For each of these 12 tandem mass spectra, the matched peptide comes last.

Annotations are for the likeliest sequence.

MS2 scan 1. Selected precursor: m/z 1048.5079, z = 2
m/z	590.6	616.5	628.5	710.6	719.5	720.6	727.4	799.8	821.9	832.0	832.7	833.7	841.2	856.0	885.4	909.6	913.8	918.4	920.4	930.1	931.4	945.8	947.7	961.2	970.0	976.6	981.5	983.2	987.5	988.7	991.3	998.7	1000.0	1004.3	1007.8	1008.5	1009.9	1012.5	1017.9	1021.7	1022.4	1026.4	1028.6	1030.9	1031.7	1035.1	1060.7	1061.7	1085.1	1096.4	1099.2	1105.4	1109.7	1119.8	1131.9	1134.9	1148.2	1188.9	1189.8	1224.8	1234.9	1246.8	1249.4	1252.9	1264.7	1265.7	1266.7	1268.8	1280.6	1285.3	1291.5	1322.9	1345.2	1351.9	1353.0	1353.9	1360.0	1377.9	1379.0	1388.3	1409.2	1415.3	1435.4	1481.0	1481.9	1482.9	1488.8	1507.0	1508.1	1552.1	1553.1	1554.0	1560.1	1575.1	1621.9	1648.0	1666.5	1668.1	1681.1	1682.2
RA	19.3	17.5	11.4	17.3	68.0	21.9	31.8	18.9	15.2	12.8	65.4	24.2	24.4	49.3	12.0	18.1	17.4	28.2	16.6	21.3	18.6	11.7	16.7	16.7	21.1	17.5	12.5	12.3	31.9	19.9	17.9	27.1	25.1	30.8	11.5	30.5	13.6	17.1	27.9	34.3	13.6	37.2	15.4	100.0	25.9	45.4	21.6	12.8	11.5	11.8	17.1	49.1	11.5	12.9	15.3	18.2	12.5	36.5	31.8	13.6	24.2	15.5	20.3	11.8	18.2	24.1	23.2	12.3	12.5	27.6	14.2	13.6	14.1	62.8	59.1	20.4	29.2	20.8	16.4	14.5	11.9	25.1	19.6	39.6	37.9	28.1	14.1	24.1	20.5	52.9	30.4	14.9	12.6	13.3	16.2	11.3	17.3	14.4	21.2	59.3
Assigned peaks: y6 590.6, y7 +E 719.5, y8 +L 832.7, y9 +L 945.8, y10 +D 1060.7, y11 +Q 1188.9, y12 +Y 1351.9, y13 +E 1481.0, y14 +A 1552.1, y15 +E 1681.1, y15²⁺ 841.2, y18²⁺ +TGV 970.0, b7 616.5, b12 1264.7, b13 +L 1377.9, b14 +E 1507.0, b12-H2O 1246.8, b14-H2O 1488.8, b15-H2O 1560.1, b16-NH3 1648.0, y7+i 720.6, y8+i 833.7, y10+i 1061.7, y11+i 1189.8, y12+i 1353.0, b13+i 1379.0, y13+i 1481.9, b14+i 1508.1, y14+i 1553.1
Suggested sequence: GTTGVEAEYQDLLEASDVAK (confidence 0.99)

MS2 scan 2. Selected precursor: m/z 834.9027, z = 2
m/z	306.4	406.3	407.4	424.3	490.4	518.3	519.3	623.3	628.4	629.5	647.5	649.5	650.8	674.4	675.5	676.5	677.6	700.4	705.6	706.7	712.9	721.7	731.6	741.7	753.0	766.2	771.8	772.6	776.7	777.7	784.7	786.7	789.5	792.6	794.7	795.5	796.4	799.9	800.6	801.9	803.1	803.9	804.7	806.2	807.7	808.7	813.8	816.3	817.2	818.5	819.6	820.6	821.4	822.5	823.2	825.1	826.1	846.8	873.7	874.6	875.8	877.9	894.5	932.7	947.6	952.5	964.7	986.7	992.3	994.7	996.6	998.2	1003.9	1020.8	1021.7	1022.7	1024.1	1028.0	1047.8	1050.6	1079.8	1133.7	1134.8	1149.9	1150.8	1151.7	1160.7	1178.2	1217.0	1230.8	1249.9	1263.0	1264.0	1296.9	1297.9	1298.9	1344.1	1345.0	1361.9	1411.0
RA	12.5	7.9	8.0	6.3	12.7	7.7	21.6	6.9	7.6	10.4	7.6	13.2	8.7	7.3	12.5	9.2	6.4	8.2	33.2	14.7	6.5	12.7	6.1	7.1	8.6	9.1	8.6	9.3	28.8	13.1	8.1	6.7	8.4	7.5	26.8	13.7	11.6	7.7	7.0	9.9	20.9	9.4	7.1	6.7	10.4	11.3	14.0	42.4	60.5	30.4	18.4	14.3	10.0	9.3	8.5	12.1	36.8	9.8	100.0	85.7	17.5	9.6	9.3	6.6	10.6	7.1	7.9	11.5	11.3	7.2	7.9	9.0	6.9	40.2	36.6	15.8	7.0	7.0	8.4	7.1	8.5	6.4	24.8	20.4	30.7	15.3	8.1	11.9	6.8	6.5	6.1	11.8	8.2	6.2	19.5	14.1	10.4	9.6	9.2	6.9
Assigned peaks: y4 406.3, y5 +L 519.3, y6 +W 705.6, y7 +L 818.5, y9 +TQ 1047.8, y10 +S 1134.8, b3 +YNE 407.4, b9 964.7, b10 +W 1150.8, y7-H2O 800.6, b5-NH3 518.3, b9-NH3 947.6, b10-NH3 1133.7, precursor-H2O²⁺ 826.1, y6+i 706.7, y7+i 819.6, b10+i 1151.7
Suggested sequence: YNEGASTQLWLSSGR (confidence 0.99)

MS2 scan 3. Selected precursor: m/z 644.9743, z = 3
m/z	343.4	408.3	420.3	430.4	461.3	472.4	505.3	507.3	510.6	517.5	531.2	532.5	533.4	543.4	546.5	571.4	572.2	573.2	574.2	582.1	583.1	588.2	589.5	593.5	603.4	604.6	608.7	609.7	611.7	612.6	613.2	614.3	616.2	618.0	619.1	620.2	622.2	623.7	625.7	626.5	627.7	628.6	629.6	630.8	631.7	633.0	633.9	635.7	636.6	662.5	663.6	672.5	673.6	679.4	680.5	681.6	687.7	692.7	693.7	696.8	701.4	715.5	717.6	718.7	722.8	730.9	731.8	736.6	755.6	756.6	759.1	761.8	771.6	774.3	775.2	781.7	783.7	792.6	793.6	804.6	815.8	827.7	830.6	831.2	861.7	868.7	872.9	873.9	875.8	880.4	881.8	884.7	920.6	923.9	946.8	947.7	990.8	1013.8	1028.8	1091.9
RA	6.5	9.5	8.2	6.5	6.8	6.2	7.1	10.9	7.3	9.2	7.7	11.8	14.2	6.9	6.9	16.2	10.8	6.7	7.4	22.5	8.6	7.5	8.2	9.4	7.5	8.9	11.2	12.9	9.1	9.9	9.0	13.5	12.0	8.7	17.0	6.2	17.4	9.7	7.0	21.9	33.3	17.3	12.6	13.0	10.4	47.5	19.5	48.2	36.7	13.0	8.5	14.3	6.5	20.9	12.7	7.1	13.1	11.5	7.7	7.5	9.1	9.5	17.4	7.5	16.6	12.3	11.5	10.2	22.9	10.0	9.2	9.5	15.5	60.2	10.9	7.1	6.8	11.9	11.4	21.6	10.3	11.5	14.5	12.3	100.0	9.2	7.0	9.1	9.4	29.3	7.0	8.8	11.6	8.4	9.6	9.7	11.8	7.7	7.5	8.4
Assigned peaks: y4 532.5, y5 +M(+15.99) 679.4, y9²⁺ 582.1, b8²⁺ 507.3, b9²⁺ +Q 571.4, b10²⁺ +L 627.7, b11²⁺ +M(+15.99) 701.4, b12²⁺ +D 759.1
Suggested sequence: LDHFEELEQLM(+15.99)DIER (confidence 0.85)

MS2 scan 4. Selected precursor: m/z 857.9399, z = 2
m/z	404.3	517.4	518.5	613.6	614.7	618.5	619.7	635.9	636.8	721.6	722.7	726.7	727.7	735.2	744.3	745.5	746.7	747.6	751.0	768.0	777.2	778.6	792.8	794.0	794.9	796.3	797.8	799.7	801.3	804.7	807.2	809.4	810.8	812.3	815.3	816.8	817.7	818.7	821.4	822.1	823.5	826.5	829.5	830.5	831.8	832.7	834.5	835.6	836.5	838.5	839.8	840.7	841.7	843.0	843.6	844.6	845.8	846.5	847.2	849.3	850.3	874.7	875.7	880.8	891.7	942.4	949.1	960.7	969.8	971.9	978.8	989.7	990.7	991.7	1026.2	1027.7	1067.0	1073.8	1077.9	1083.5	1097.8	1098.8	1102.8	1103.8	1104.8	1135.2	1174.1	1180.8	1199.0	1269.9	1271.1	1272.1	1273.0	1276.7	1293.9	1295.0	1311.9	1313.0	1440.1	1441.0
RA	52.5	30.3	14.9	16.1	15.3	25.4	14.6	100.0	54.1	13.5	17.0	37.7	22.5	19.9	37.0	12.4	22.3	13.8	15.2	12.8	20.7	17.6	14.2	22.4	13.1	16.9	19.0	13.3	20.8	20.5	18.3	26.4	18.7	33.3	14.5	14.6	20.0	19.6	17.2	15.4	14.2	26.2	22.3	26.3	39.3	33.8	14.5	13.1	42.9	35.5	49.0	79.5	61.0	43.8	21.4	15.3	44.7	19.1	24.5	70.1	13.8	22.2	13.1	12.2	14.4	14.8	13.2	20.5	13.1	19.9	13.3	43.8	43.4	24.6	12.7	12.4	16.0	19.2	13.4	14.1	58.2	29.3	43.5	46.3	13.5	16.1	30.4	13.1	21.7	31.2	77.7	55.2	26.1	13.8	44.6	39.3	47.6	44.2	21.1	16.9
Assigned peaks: y3 +QTR 404.3, y4 +I 517.4, y5 +T 618.5, y6 +Q 746.7, y7 +Q 874.7, y8 +D 989.7, y9 +L 1102.8, y12²⁺ +QQQ 744.3, b5 613.6, b6 +L 726.7, b9 +DQQ 1097.8, b11 +TI 1311.9, b10-H2O 1180.8, precursor-H2O²⁺ 849.3, b6+i 727.7, y6+i 747.6, y7+i 875.7, b9+i 1098.8, b11+i 1313.0
Suggested sequence: DLQQQLDQQTIQTR (confidence 0.99)

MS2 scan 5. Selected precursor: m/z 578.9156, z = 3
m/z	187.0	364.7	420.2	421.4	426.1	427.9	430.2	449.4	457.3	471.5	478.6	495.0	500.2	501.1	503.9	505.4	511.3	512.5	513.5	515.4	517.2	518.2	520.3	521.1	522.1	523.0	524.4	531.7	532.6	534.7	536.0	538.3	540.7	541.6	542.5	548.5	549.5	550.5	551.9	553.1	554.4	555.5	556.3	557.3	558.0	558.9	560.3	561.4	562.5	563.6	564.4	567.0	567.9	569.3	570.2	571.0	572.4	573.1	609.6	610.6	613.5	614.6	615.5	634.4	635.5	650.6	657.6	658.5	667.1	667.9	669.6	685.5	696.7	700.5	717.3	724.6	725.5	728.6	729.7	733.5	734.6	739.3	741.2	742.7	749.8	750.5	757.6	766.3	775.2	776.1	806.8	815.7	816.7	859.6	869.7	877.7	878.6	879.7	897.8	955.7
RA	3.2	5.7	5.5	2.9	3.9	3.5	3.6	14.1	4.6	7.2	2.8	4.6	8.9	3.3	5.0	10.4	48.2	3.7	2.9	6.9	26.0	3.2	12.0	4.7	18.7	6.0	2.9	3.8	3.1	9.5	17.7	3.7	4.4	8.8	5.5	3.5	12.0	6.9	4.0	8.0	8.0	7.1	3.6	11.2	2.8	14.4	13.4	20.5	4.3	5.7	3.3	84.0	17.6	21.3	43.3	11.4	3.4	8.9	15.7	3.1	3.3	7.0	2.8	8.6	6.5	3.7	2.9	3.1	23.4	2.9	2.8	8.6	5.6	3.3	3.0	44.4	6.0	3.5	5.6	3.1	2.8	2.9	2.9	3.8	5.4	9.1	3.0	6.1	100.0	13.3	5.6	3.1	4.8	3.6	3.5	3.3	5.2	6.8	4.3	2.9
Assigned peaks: y10²⁺ 536.0, y11²⁺ +F 609.6, y12²⁺ +D 667.1, y13²⁺ +D 724.6, y14²⁺ +T 775.2, b2 +DA 187.0, b5-H2O 500.2, y14³⁺ or y5-NH3 517.2, precursor-H2O³⁺ 573.1, b5-H2O+i 501.1
Suggested sequence: DATDDFENVGHSNSAR (confidence 0.99)

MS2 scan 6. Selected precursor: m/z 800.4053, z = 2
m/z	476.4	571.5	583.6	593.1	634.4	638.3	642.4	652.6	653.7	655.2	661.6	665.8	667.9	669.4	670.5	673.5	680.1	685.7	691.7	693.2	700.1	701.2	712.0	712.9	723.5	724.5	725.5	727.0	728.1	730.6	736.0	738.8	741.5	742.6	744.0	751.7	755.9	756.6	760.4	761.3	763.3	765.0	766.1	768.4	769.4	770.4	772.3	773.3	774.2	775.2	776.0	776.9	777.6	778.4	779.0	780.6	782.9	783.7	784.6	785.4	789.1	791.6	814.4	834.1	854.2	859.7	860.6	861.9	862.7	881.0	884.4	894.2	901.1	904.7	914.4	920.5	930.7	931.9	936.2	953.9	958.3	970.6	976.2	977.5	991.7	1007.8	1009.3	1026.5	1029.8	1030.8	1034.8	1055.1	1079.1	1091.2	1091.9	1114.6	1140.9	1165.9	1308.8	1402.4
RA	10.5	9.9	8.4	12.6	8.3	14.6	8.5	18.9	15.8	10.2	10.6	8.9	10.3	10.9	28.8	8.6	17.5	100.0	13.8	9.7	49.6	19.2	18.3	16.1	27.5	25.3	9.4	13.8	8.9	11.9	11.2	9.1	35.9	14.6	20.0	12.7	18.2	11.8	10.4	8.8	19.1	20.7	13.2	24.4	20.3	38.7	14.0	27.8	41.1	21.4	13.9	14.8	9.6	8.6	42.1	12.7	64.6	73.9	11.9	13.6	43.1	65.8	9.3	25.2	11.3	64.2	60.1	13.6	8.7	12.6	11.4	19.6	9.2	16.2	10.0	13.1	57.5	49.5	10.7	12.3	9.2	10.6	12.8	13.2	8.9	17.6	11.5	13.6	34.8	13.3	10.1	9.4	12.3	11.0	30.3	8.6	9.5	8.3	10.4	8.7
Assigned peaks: y7 859.7, y8 +A 930.7, y9 +V 1029.8, y13²⁺ 685.7, b6 571.5, b7 +V 670.5, b8 +A 741.5, b8-H2O 723.5, b13-H2O 1308.8, precursor-H2O²⁺ 791.6, b8+i 742.6, y9+i 1030.8
Suggested sequence: ETPATAVAPEFDPVR (confidence 0.90)

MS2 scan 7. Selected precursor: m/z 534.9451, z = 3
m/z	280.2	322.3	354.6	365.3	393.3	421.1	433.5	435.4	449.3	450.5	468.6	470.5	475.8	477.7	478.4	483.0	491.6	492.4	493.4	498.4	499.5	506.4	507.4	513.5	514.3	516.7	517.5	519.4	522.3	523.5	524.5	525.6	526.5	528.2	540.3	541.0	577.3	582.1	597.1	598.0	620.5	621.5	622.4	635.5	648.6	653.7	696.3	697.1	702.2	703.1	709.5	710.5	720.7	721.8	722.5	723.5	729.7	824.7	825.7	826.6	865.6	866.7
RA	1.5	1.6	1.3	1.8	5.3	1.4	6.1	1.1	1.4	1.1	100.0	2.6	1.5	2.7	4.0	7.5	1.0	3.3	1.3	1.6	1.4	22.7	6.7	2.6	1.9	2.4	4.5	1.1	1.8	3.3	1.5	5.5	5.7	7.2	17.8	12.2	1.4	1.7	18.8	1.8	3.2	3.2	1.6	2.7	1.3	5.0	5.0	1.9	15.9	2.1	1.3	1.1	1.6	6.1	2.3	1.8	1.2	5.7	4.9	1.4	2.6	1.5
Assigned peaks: y5 635.5, y7²⁺ +TE 433.5, y8²⁺ +V 483.0, y9²⁺ +D 540.3, y10²⁺ +I 597.1, y12²⁺ +PL 702.2, y12³⁺ 468.6, b4-H2O 393.3, b5-H2O 506.4, b5-H2O+i 507.4
Suggested sequence: EAPLIDVTEHGFFK (confidence 0.99)

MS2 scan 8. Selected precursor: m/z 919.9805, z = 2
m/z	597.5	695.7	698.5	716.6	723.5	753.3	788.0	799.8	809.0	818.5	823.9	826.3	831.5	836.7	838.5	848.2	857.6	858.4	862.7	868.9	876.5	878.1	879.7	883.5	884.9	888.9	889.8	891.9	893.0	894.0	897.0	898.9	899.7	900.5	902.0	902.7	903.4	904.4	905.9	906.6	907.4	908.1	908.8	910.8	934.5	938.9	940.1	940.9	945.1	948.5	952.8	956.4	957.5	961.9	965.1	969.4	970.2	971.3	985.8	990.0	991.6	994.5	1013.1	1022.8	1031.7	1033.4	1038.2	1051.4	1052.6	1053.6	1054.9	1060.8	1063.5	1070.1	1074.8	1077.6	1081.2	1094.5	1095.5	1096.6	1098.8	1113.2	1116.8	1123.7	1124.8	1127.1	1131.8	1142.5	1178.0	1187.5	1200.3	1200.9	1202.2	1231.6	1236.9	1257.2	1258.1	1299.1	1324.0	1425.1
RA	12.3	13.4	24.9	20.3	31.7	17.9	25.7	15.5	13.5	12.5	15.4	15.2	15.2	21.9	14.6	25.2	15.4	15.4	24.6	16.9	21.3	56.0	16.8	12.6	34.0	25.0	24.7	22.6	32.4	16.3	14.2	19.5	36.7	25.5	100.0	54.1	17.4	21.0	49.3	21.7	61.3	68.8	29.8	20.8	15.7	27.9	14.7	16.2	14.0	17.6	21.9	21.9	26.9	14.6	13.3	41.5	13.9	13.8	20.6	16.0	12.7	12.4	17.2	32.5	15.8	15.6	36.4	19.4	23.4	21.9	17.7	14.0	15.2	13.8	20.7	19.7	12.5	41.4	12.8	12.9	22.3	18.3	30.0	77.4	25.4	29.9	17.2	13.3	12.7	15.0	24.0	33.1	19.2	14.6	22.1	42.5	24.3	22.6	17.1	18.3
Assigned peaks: y6 723.5, y7 +L 836.7, y9 +DA 1022.8, y10 +T 1123.7, y11 +I 1236.9, y15²⁺ 826.3, b7 716.6, b11 1116.8, b11-H2O 1098.8, y10+i 1124.8
Suggested sequence: TSLLTSITDALDFSQAR (confidence 0.99)

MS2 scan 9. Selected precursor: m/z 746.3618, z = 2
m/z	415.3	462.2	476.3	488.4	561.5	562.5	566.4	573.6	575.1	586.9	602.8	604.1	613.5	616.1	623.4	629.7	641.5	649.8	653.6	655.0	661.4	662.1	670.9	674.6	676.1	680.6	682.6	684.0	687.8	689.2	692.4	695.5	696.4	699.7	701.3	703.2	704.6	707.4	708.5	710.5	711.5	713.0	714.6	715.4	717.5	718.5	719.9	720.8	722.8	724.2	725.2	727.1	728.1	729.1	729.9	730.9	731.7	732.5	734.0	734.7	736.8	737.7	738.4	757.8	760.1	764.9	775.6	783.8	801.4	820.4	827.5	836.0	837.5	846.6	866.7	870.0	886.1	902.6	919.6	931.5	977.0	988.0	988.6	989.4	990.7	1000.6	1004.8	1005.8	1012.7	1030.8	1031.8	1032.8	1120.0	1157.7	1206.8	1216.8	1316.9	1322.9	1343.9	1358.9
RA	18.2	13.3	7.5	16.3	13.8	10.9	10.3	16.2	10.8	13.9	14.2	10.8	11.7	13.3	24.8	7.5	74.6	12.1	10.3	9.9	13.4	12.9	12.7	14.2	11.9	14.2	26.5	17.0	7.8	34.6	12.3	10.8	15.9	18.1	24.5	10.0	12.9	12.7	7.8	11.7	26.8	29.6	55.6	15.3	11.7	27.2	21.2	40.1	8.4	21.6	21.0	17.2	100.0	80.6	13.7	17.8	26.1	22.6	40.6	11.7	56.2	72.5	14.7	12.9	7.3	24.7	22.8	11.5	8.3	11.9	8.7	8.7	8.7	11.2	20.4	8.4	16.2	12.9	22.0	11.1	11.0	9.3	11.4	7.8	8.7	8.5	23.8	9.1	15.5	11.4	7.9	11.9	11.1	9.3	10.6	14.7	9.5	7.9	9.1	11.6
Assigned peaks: y4 462.2, y8 846.6, b10 931.5, precursor-H2O²⁺ 737.7
Suggested sequence: AVDSDGTATIVADEK (confidence 0.99)

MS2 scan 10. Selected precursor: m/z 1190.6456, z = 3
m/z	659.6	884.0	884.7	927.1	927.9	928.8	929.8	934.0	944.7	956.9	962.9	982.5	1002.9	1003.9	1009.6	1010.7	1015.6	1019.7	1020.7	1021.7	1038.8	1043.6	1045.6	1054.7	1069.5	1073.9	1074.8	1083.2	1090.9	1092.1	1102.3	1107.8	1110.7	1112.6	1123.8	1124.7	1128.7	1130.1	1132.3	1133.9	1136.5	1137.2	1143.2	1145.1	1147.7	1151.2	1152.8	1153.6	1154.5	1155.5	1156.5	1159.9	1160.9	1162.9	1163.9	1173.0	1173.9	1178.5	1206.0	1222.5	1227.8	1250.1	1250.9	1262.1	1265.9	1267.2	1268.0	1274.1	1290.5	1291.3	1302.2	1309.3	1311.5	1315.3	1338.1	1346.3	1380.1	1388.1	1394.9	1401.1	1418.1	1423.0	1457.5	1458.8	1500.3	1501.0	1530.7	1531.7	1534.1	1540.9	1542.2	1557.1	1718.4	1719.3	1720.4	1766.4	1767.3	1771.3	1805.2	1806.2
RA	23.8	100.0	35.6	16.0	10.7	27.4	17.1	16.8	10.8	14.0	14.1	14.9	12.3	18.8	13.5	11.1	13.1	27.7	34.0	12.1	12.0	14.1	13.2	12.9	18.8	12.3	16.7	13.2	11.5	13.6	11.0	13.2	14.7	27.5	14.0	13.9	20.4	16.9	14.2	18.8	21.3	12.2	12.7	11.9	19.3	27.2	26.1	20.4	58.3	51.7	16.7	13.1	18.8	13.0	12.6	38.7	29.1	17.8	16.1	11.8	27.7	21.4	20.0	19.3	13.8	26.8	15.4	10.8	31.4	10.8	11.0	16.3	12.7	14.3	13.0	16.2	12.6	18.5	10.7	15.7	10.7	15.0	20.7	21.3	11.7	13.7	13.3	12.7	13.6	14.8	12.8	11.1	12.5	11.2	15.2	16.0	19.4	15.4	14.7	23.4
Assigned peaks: y6 659.6, y9 +GLV 928.8, y11 +SI 1128.7, y14 +TGT 1388.1, y15 +L 1501.0, y18²⁺ +PPA 884.0, y20²⁺ +AS 962.9, y26²⁺ 1267.2, b11 1038.8, b12 +N 1152.8, b16 1534.1, b19 +LAS 1805.2, b11-H2O 1020.7, y9+i 929.8, b11-H2O+i 1021.7, b12+i 1153.6
Suggested sequence: VLTASSSAYSANPNAVLASPPALTGTSIGLVSVVQAR (confidence 0.90)

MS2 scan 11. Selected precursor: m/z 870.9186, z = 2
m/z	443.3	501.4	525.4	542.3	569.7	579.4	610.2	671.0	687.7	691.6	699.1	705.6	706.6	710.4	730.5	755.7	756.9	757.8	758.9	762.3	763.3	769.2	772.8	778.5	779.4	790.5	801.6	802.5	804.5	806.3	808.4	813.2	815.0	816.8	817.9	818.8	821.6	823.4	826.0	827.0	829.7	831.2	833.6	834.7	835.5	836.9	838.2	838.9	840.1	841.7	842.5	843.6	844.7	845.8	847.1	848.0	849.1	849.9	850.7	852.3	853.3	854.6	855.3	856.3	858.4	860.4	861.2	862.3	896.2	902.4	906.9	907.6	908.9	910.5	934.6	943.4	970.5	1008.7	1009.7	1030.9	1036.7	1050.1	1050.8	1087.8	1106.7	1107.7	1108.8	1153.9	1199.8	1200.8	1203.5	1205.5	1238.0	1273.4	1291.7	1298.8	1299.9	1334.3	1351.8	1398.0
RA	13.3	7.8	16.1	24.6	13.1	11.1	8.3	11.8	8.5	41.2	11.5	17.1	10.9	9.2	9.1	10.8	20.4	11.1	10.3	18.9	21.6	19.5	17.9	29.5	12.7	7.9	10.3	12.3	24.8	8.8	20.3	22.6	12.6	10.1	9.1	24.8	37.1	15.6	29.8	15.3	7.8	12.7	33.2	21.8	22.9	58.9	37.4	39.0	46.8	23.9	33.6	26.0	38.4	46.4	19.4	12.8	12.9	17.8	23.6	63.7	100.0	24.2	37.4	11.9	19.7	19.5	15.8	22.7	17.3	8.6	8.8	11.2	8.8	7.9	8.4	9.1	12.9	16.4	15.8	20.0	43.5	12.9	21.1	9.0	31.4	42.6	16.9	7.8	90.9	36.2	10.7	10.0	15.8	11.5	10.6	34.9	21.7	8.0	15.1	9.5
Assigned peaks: y7 691.6, y8 +S 778.5, y9 +E 907.6, y10 +E 1036.7, y11 +Y 1199.8, y12 +V 1298.8, y13 +V 1398.0, b4 443.3, b5 +V 542.3, b6 +Y 705.6, b9 +EES 1050.8, b5-NH3 525.4, b6-H2O 687.7, precursor-H2O²⁺ 862.3, y8+i 779.4, y11+i 1200.8, y12+i 1299.9
Suggested sequence: NTQVVYEESPSSSSVK (confidence 0.99)

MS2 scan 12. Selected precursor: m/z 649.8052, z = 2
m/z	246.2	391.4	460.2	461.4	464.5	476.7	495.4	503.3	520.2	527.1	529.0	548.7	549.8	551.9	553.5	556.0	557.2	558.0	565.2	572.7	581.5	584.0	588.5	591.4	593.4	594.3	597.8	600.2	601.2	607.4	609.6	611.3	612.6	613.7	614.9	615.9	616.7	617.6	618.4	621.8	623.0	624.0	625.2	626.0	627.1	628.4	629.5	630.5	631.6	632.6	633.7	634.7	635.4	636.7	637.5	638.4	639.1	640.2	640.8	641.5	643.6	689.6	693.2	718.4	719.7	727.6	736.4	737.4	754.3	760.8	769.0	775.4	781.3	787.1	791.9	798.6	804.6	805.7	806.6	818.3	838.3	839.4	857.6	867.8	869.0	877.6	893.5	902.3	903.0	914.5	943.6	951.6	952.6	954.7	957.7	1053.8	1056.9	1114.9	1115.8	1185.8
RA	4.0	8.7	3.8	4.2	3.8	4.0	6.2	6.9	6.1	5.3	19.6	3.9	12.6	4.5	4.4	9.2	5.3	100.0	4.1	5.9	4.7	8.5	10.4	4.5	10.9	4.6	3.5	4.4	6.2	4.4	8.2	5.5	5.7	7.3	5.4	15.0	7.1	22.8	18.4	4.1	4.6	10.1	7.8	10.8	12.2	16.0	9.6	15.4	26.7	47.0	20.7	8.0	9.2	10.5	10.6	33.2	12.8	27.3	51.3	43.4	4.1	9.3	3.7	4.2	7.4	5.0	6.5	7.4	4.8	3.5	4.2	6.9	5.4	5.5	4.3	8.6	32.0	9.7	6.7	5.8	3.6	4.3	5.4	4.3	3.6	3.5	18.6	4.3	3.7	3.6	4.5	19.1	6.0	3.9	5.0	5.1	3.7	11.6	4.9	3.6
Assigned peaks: y2 +AR 246.2, y5 +QDV 588.5, y6 +T 689.6, y7 +D 804.6, y8 +M(+15.99) 951.6, y9 +Y 1114.9, y9²⁺ 558.0, b4 495.4, b8 954.7, y10²⁺ or b5-NH3 593.4, precursor-H2O²⁺ 640.8, y7+i 805.7, y8+i 952.6, y9+i 1115.8
Suggested sequence: IAYM(+15.99)DTQDVAR (confidence 0.99)

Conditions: The sample analysed here came from Selaginella moellendorffii. Proteins were cut into peptides with trypsin. Mass spectrometer used: Orbitrap Fusion Lumos. Fragment m/z values are accurate only to about 0.5.